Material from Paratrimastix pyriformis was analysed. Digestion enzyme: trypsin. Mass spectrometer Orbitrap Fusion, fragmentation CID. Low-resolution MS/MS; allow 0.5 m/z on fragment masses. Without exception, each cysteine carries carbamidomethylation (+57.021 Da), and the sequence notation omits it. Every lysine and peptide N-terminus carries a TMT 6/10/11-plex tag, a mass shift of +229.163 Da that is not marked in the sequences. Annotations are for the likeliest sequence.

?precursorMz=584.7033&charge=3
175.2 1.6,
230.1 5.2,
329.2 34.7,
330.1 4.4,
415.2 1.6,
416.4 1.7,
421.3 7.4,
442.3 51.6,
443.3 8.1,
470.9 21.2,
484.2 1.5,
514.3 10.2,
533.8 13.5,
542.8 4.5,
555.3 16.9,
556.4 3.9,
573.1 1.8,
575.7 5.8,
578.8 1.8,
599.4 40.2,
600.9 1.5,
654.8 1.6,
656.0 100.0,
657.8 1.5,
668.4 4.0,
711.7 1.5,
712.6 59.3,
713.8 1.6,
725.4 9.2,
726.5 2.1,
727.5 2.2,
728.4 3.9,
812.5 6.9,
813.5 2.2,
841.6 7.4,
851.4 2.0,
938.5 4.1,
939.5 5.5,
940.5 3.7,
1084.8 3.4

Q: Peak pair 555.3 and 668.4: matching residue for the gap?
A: The interval measures 113.1 and matches leucine or isoleucine (L/I), residue mass 113.1.

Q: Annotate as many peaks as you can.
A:
* 656.0 = b12++
* 712.6 = b13++
* 442.3 = y4
* 599.4 = b11++
* 329.2 = y3
* 470.9 = b8++
* 555.3 = y5
* 533.8 = b10-H2O++
* 514.3 = b9++
* 725.4 = y7
* 841.6 = b7
* 421.3 = b7++
* 812.5 = y8
* 542.8 = b10++
* 668.4 = y6
* 728.4 = b6
* 1084.8 = b10
* 726.5 = y7 isotope

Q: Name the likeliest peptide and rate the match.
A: LAGISGIVSGILIPGR
Confidence: firm
Also possible: none